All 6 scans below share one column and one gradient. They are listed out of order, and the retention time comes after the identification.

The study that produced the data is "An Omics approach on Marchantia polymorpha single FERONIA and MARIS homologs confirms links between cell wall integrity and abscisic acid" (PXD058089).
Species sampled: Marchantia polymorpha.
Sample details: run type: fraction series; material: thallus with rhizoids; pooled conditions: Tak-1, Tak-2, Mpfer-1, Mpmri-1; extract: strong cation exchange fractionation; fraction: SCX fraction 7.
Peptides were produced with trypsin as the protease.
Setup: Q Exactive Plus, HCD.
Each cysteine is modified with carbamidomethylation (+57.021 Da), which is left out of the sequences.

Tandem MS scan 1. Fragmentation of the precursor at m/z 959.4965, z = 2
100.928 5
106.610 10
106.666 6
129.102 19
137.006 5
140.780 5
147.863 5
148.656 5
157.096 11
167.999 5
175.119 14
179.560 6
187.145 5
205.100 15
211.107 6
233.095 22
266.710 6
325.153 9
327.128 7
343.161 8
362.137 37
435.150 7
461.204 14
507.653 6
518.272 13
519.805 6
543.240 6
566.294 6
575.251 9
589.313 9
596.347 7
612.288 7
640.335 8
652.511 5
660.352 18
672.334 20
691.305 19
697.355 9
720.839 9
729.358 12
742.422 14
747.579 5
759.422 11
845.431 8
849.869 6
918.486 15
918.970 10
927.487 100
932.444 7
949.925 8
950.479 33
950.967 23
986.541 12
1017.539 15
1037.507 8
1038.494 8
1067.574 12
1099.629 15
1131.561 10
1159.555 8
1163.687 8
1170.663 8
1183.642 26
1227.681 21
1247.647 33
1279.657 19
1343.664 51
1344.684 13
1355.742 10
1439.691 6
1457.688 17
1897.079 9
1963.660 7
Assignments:
m/z 175.119: y1
m/z 205.100: b2
m/z 435.150: b4
m/z 518.272: y4
m/z 589.313: y5
m/z 596.347: y6-CH4SO
m/z 660.352: y6
m/z 691.305: b6
m/z 742.422: y14^2+
m/z 759.422: y7
m/z 932.444: b9
m/z 950.479: parent-H2O^2+
m/z 950.967: parent-NH3^2+
m/z 986.541: y9
m/z 1099.629: y10
m/z 1159.555: b11
m/z 1163.687: y12-CH4SO
m/z 1170.663: y11
m/z 1227.681: y12
m/z 1355.742: y13
Possible identities:
  FGDDKQGALQVVAAPM[Oxidation]VR, 99%
RT (min): 68.1

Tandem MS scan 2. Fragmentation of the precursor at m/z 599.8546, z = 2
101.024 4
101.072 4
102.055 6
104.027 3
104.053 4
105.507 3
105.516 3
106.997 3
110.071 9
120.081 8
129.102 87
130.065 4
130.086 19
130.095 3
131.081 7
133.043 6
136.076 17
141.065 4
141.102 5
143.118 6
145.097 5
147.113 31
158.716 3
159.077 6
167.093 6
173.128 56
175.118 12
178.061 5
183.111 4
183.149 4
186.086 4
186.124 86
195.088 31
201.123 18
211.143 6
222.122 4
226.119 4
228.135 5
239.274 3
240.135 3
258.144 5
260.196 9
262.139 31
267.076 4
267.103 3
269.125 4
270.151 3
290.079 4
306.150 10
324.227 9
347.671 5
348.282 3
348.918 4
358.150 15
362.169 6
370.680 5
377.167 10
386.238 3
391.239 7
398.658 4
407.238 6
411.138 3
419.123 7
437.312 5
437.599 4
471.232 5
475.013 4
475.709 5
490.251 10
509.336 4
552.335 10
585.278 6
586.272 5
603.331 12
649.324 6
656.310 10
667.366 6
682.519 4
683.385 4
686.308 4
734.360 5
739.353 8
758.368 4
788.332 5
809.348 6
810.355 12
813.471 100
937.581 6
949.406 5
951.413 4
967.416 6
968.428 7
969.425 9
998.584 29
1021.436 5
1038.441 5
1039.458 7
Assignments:
m/z 129.102: y1-H2O
m/z 130.086: y1-NH3
m/z 147.113: y1
m/z 173.128: a2
m/z 183.111: b2-H2O
m/z 201.123: b2
m/z 240.135: b3-H2O
m/z 258.144: b3
m/z 262.139: y2
m/z 324.227: int(PLL)
m/z 377.167: y3
m/z 386.238: b4
m/z 407.238: y7^2+
m/z 437.312: int(PLLL)
m/z 490.251: y4
m/z 552.335: int(PLLLD)
m/z 603.331: y5
m/z 667.366: int(PLLLDD)
m/z 813.471: y7
m/z 937.581: b9
m/z 998.584: y9
Possible identities:
  SLGKPLLLDDK, 99%
Likely interfering peptide: GHYLNATAGTCEEMLK (3+, m/z 598.94): b2 195.088, y2 260.196, b3 358.150, y3 391.239, b4 471.232, b5 585.278, y5 649.324, b6 656.310, y6 809.348, y8 967.416
RT (min): 55.0

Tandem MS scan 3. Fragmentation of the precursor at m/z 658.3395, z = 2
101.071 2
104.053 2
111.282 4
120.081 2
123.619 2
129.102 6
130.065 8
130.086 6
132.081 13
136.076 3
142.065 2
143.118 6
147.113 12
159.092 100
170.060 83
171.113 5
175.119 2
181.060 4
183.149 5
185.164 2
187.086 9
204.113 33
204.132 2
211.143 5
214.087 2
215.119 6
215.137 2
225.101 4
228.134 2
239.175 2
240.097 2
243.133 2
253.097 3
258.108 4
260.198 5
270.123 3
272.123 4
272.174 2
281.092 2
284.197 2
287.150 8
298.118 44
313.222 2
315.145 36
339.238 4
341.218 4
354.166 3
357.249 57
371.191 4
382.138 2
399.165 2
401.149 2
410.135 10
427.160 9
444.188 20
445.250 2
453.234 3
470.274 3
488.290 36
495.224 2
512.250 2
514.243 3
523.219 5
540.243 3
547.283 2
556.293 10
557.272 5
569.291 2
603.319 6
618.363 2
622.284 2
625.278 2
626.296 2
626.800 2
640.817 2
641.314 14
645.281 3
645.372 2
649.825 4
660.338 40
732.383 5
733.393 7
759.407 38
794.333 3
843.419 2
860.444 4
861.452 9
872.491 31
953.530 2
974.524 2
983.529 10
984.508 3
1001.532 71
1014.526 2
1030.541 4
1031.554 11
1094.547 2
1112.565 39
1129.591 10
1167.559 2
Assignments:
m/z 101.071: immonium Q
m/z 104.053: immonium M
m/z 129.102: y1-H2O
m/z 130.086: y1-NH3
m/z 147.113: y1
m/z 159.092: immonium W
m/z 183.149: int(PL-CO)
m/z 211.143: int(PL)
m/z 215.137: int(EL-CO)
m/z 240.097: int(QE-H2O)
m/z 243.133: int(EL)
m/z 258.108: int(QE)
m/z 260.198: y2
m/z 272.123: int(VGD)
m/z 287.150: a2
m/z 298.118: b2-NH3
m/z 315.145: b2
m/z 339.238: y3-H2O
m/z 357.249: y3
m/z 371.191: int(QEL)
m/z 401.149: int(GDMP)
m/z 427.160: b3-NH3
m/z 444.188: b3
m/z 488.290: y4
m/z 540.243: b4-NH3
m/z 556.293: y10-H2O^2+
m/z 557.272: b4
m/z 603.319: y5
m/z 649.825: parent-NH3^2+
m/z 660.338: y6
m/z 759.407: y7
m/z 872.491: y8
m/z 983.529: y9-H2O
m/z 984.508: y9-NH3
m/z 1001.532: y9
m/z 1112.565: y10-NH3
m/z 1129.591: y10
Possible identities:
  WQELVGDMPLK, 99%
RT (min): 79.9

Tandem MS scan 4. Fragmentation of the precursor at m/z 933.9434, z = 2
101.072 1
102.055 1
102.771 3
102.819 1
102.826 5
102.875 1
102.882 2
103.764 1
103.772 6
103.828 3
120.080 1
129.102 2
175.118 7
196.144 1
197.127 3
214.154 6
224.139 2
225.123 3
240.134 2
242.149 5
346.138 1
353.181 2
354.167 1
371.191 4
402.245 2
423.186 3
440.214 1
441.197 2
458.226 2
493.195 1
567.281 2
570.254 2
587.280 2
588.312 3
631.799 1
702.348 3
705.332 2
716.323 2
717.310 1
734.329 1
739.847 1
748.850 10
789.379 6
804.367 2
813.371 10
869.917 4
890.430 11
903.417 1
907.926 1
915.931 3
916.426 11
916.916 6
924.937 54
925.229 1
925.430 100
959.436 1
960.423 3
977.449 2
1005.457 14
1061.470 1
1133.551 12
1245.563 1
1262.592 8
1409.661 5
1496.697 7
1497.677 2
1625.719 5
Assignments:
m/z 101.072: a1
m/z 102.055: immonium E
m/z 120.080: immonium F
m/z 175.118: y1
m/z 214.154: a2
m/z 224.139: b2-H2O
m/z 225.123: b2-NH3
m/z 242.149: b2
m/z 353.181: b3-H2O
m/z 354.167: b3-NH3
m/z 371.191: b3
m/z 402.245: y3
m/z 440.214: b4-H2O
m/z 441.197: b4-NH3
m/z 458.226: b4
m/z 493.195: int(ESFE)
m/z 567.281: y10^2+
m/z 587.280: b5-H2O
m/z 588.312: y5
m/z 631.799: y11^2+
m/z 702.348: y6
m/z 705.332: y12^2+
m/z 716.323: b6-H2O
m/z 717.310: b6-NH3
m/z 734.329: b6
m/z 739.847: y13-H2O^2+
m/z 748.850: y13^2+
m/z 789.379: y7
m/z 804.367: y14-H2O^2+
m/z 813.371: y14^2+
m/z 869.917: y15^2+
m/z 890.430: y8
m/z 924.937: parent-H2O^2+
m/z 925.430: parent-NH3^2+
m/z 959.436: b8-H2O
m/z 960.423: b8-NH3
m/z 977.449: b8
m/z 1005.457: y9
m/z 1061.470: b9-NH3
m/z 1133.551: y10
m/z 1245.563: y11-NH3
m/z 1262.592: y11
m/z 1409.661: y12
m/z 1496.697: y13
Possible identities:
  QLESFEKDTSNGENIR, 99%
RT (min): 46.8

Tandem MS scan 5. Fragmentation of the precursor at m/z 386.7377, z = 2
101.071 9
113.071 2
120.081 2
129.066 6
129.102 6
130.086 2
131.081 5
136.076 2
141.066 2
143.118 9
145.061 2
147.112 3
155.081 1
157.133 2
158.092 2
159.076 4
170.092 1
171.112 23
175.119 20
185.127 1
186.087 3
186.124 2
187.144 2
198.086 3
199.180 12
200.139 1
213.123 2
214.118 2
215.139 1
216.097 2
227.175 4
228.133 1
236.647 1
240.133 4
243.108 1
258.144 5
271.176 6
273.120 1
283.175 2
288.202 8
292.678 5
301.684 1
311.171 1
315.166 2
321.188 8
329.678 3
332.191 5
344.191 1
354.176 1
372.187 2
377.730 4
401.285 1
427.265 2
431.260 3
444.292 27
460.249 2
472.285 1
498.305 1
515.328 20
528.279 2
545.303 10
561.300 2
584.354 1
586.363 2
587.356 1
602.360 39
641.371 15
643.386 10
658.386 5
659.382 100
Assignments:
m/z 101.071: int(AG-CO)
m/z 129.066: int(AG)
m/z 131.081: int(SA-CO)
m/z 141.066: int(SA-H2O)
m/z 143.118: a2
m/z 145.061: int(GS)
m/z 158.092: y1-NH3
m/z 159.076: int(SA)
m/z 171.112: b2
m/z 175.119: y1
m/z 198.086: int(GSA-H2O)
m/z 216.097: int(GSA)
m/z 228.133: int(AGV)
m/z 240.133: b3-H2O
m/z 258.144: b3
m/z 271.176: y2-NH3
m/z 273.120: int(GSAG)
m/z 288.202: y2
m/z 292.678: y6-H2O^2+
m/z 301.684: y6^2+
m/z 311.171: b4-H2O
m/z 315.166: int(SAGV)
m/z 321.188: y7-H2O^2+
m/z 377.730: parent-H2O^2+
m/z 427.265: y4-NH3
m/z 444.292: y4
m/z 498.305: y5-NH3
m/z 515.328: y5
m/z 584.354: y6-H2O
m/z 602.360: y6
m/z 641.371: y7-H2O
m/z 659.382: y7
Possible identities:
  IGSAGVIR, 99%
RT (min): 28.8

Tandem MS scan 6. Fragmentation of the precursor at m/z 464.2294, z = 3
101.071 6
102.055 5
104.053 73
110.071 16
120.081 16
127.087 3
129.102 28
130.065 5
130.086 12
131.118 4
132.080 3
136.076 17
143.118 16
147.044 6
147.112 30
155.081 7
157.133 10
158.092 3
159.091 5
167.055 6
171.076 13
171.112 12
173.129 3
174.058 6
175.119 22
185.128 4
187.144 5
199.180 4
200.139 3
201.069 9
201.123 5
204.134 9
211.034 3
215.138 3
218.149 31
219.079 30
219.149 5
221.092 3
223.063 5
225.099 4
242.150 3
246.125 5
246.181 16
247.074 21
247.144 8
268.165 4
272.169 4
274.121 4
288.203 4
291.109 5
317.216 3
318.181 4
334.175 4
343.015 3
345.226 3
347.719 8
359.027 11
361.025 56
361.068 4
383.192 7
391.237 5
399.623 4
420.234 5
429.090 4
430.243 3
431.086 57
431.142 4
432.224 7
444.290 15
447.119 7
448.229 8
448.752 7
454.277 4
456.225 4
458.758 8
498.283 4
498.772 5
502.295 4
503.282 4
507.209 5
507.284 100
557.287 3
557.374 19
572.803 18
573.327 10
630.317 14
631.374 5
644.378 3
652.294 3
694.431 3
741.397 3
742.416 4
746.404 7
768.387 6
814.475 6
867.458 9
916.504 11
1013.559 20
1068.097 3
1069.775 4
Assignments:
m/z 101.071: immonium Q
m/z 102.055: immonium E
m/z 104.053: immonium M
m/z 129.102: y1-H2O
m/z 130.086: y1-NH3
m/z 147.112: y1
m/z 219.079: a2
m/z 246.181: y2
m/z 247.074: b2
m/z 268.165: int(PGL)
m/z 383.192: int(PGLD)
m/z 430.243: y7^2+
m/z 458.758: y8^2+
m/z 498.283: y9-H2O^2+
m/z 498.772: y9-NH3^2+
m/z 503.282: y4
m/z 507.284: y9^2+
m/z 572.803: y10^2+
m/z 630.317: y11^2+
m/z 631.374: y5
m/z 746.404: y6
m/z 916.504: y8
m/z 1013.559: y9
Possible identities:
  MDMPGLDKQEVK, 99%
RT (min): 52.8